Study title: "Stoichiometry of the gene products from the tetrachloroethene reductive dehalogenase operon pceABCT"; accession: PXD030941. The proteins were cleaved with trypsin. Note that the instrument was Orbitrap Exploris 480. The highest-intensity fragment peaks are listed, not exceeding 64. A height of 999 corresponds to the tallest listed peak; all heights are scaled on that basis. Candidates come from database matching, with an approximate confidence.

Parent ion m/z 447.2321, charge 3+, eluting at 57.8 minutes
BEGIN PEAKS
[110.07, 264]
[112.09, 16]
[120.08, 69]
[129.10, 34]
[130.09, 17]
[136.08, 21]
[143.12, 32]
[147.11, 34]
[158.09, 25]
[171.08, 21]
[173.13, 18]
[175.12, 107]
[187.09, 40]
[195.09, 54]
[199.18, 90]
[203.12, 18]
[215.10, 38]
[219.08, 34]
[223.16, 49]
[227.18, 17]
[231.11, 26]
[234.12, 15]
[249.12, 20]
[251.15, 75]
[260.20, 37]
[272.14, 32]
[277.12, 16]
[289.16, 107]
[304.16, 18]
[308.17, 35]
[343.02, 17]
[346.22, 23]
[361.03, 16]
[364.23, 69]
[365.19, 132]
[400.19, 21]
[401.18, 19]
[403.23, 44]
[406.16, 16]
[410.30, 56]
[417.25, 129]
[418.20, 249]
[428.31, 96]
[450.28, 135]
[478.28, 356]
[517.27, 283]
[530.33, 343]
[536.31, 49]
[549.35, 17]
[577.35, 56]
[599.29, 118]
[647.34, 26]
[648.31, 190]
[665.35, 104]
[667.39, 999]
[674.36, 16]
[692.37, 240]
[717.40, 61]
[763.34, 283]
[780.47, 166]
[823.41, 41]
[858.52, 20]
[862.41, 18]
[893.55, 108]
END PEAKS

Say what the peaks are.
Imm-H at 110.07 | Imm-R-NH3 at 112.09 | y1-NH3 at 158.09 | y1 at 175.12 | b2 at 195.09 | internal-VD at 215.10 | y2-NH3 at 272.14 | y2 at 289.16 | b3 at 308.17 | b4 at 365.19 | y3-H2O at 400.19 | y3-NH3 at 401.18 | y3 at 418.20 | a5 at 450.28 | b5 at 478.28 | y4 at 517.27 | a6 at 549.35 | b6 at 577.35 | y5 at 648.31 | b7-H2O at 674.36 | b7 at 692.37 | y6 at 763.34 | b8 at 823.41 | y7 at 862.41

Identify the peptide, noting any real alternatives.
HGIGIVDMVENR (confidence 0.99)